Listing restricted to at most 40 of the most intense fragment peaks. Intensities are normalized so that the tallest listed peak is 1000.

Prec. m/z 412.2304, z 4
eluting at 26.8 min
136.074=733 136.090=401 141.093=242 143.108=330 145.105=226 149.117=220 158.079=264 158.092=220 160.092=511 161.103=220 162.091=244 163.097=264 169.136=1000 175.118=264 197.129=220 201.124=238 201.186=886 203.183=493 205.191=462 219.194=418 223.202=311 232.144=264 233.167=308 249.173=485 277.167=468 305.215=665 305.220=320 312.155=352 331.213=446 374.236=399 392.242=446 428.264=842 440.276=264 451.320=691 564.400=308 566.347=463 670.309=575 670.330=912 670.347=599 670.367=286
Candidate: [iTRAQ8plex]-SYDLTPVDK[iTRAQ8plex]
Certainty: 90%
Alternative assignments: none
Chemical formula: C60[13C]14H120N16[15N]2O23
Precursor mass error: -15.7 ppm
Cleavages seen: 4 of 8
Residues whose order the peaks leave open: Y2-D3, L4-V7
Assignments:
136.074 imm(Y)
305.215 tag ion
392.242 b1
451.320 y1
566.347 y2
670.330 b3

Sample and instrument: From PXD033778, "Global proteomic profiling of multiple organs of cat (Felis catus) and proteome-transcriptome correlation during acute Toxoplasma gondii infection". The origin of the sample is Felis catus. Recorded for this sample: time: 7 days post-infection. Protein digestion was performed with trypsin. MS used: TripleTOF 5600.